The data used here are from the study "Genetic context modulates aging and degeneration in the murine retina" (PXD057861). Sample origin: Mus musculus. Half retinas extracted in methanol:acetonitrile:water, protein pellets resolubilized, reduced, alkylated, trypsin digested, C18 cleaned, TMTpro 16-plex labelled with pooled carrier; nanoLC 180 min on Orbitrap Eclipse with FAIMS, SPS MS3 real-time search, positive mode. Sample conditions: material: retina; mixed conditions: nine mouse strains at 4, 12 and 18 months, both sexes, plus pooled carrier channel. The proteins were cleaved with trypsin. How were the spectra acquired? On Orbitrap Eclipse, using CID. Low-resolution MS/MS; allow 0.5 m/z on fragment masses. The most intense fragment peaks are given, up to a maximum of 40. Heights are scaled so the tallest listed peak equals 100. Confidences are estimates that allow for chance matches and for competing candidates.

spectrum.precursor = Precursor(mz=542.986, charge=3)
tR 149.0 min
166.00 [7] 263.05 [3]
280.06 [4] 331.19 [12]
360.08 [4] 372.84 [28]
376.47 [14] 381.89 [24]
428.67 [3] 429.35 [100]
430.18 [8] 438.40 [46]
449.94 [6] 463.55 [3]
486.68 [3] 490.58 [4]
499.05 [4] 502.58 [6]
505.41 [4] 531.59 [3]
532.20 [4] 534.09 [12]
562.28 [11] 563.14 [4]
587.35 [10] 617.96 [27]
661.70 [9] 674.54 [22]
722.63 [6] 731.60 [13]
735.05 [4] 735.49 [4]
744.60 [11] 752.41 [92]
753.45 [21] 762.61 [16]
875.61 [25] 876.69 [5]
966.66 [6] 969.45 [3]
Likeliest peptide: [+304.2071]-ASVVTLPVYLNF
How sure: firm, 99%
Elemental formula: C72[13C]7H124N14[15N]2O20
Backbone bonds with an ion: 9 of 11
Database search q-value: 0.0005
Protein match: Cytoplasmic dynein 1 heavy chain 1 (Dync1h1, Q9JHU4)
Protein positions: 4600-4611
Neutral mass: 1625.936 Da
Ion assignments: 166.00 -> y1, 280.06 -> y2, 752.41 -> y6, 966.66 -> y8, 376.47 -> b1, 463.55 -> b2, 562.28 -> b3, 661.70 -> b4, 762.61 -> b5, 381.89 -> b5²⁺, 875.61 -> b6, 438.40 -> b6²⁺, 617.96 -> b9²⁺, 674.54 -> b10²⁺, 731.60 -> b11²⁺, 735.49 -> y6-NH3, 744.60 -> b5-H2O, 429.35 -> b6-H2O²⁺, 722.63 -> b11-H2O²⁺, 563.14 -> b3 M+1, 753.45 -> y6 M+1, 876.69 -> b6 M+1